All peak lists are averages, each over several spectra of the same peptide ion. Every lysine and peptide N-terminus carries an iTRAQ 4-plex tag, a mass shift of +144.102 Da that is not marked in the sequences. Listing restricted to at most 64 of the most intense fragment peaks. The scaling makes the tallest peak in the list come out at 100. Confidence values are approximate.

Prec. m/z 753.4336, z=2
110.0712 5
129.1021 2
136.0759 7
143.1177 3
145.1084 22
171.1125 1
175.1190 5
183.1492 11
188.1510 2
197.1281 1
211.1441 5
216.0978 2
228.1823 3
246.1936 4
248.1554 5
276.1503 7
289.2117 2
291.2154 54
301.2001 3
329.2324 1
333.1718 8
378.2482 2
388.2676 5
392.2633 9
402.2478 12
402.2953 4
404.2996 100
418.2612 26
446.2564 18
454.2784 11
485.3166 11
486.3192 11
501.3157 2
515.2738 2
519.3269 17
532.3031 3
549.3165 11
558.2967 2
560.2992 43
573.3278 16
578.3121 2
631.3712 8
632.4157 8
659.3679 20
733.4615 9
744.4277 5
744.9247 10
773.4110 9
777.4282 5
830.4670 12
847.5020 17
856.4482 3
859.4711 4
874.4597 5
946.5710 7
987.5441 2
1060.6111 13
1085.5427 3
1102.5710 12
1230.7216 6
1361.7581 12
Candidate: MGINVNTLDLK [very high]
Formula: C60[13C]6H116N16[15N]2O19S
Calculated mass: 1504.8527 Da
Identified fragments: y2 at 404.2996, y1 at 291.2154, b4 at 560.2992, a3 at 418.2612, whole tag at 145.1084, b5 at 659.3679, b3 at 446.2564, y3 at 519.3269, y6 at 847.5020, y8 at 1060.6111, b9 at 1102.5710, precursor-NH3^2+ at 744.9247, y5 at 733.4615, b6 at 773.4110, b2 at 333.1718, y4 at 632.4157, a5 at 631.3712, y7 at 946.5710, b1 at 276.1503, y10 at 1230.7216, a1 at 248.1554, precursor-H2O^2+ at 744.4277, b7 at 874.4597, internal-GI-CO at 143.1177, b7-H2O at 856.4482, b9-NH3 at 1085.5427, a4 at 532.3031, internal-NT at 216.0978, b8 at 987.5441, y3-H2O at 501.3157, internal-GI at 171.1125

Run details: Organism of origin: Plasmodium falciparum. Peptide fragmentation: HCD.